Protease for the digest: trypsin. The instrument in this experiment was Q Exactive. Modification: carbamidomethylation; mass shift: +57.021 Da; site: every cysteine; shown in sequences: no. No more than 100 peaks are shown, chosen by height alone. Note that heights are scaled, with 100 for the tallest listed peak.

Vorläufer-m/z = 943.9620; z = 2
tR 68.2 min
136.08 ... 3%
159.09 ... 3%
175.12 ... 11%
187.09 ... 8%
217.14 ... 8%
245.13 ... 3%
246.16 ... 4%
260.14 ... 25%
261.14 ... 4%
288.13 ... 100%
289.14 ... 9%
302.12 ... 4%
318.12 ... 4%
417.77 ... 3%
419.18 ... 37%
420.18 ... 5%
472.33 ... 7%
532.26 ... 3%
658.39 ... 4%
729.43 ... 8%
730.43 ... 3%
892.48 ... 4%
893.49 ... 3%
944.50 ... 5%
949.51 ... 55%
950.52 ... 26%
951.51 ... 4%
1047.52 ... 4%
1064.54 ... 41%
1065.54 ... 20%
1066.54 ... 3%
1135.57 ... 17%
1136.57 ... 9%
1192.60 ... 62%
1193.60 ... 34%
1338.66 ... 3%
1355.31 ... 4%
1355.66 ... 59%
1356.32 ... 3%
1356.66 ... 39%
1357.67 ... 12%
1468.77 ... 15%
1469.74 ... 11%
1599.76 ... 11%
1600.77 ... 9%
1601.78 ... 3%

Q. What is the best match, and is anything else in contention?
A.
1. TWMIYGAN[+0.9840]GYAGELIAR	confident

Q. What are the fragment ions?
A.
| m/z | ion |
|---|---|
| 136.08 | imm(Y) |
| 159.09 | imm(W) |
| 175.12 | y1+ |
| 246.16 | y2+ |
| 260.14 | a2+ |
| 261.14 | a2+ iso1 |
| 288.13 | b2+ |
| 289.14 | b2+ iso1 |
| 318.12 | WM internal |
| 419.18 | b3+ |
| 420.18 | b3+ iso1 |
| 472.33 | y4+ |
| 532.26 | b4+ |
| 658.39 | y6+ |
| 729.43 | y7+ |
| 730.43 | y7+ iso1 |
| 892.48 | y8+ |
| 893.49 | y8+ iso1 |
| 949.51 | y9+ |
| 950.52 | y9+ iso1 |
| 951.51 | y9+ iso2 |
| 1047.52 | y10-NH3+ |
| 1064.54 | y10+ |
| 1065.54 | y10+ iso1 |
| 1066.54 | y10+ iso2 |
| 1135.57 | y11+ |
| 1136.57 | y11+ iso1 |
| 1192.60 | y12+ |
| 1193.60 | y12+ iso1 |
| 1355.66 | y13+ |
| 1356.66 | y13+ iso1 |
| 1357.67 | y13+ iso2 |

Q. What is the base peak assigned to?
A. At m/z 288.13: b2+, corresponding to the first 2 residues (TW), charge 1+.